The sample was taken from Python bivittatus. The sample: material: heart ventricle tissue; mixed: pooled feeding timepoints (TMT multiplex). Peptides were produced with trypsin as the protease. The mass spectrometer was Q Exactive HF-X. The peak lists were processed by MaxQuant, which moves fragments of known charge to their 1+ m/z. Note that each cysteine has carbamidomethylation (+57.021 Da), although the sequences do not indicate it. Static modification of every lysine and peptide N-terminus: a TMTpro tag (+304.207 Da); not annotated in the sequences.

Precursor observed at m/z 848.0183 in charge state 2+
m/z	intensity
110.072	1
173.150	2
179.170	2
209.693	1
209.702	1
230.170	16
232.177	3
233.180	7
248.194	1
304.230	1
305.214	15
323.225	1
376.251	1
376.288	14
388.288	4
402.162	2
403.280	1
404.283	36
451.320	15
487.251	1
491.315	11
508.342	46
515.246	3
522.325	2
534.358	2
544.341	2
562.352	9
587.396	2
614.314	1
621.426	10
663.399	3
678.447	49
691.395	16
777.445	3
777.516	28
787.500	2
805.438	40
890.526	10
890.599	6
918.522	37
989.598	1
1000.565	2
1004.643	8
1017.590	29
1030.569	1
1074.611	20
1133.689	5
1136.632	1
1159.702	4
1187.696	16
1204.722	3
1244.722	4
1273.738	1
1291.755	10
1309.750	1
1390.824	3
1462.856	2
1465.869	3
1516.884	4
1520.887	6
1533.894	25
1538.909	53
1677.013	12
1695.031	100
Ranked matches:
  VSAENIVGIGK	99%
Chemical formula: C63[13C]14H133N15[15N]4O22
Calculated monoisotopic mass: 1694.0224 Da
Matched intensity: 77%
Cleavages seen: 10 of 10
Organism: Python bivittatus
Precursor neutral mass: 1694.022 Da
Peak assignments: 451.320 [y1]; 508.342 [y2]; 621.426 [y3]; 678.447 [y4]; 777.516 [y5]; 890.599 [y6]; 1004.643 [y7]; 1133.689 [y8]; 1204.722 [y9]; 1291.755 [y10]; 404.283 [b1]; 491.315 [b2]; 562.352 [b3]; 691.395 [b4]; 805.438 [b5]; 918.522 [b6]; 1017.590 [b7]; 1074.611 [b8]; 1187.696 [b9]; 1244.722 [b10]; 1273.738 [y10-H2O]; 544.341 [b3-H2O]; 1000.565 [b7-NH3]; 376.288 [a1]; 534.358 [a3]; 663.399 [a4]; 777.445 [a5]; 890.526 [a6]; 989.598 [a7]; 1159.702 [a9]; 1695.031 [prec]; 402.162 [int. SAEN]; 305.214 [cleaved tag]